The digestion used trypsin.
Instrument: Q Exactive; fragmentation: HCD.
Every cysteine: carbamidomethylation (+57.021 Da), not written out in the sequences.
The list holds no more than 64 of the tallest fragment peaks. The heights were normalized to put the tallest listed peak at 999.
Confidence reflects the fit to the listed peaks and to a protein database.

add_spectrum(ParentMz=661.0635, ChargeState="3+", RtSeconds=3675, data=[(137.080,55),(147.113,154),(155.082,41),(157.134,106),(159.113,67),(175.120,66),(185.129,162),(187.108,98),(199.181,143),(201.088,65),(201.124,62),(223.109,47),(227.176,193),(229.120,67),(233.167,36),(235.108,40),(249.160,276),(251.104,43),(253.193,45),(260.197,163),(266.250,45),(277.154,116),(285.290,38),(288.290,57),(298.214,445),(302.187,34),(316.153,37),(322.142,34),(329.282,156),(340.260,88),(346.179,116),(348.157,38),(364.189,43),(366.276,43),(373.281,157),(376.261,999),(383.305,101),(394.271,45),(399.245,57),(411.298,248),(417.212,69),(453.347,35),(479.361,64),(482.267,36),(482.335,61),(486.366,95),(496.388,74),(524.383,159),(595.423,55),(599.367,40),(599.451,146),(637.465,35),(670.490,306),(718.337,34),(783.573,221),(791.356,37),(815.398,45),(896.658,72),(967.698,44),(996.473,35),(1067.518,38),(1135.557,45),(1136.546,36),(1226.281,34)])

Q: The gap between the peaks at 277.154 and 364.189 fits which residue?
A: Observed difference: 87.035. Matching residue: serine (S). Residue mass: 87.032.

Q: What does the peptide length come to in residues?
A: Residue count: 18.

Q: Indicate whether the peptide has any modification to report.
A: The answer is no.

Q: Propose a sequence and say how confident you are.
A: {"LYSVEATSYALLALLLLK": "very strong, 99%"}

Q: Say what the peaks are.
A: y1 (147.113); y2 (260.197); y3 (373.281); y4 (486.366); y5 (599.451); y6 (670.490); y7 (783.573); y8 (896.658); y9 (967.698); b2 (277.154); b3 (364.189); b3-H2O (346.179); b9-H2O (996.473); b10-H2O (1067.518); a2 (249.160); internal ALL (298.214); internal SVE (316.153); internal SYA (322.142); internal LLL (340.260); internal LLAL (411.298); internal LLLL (453.347)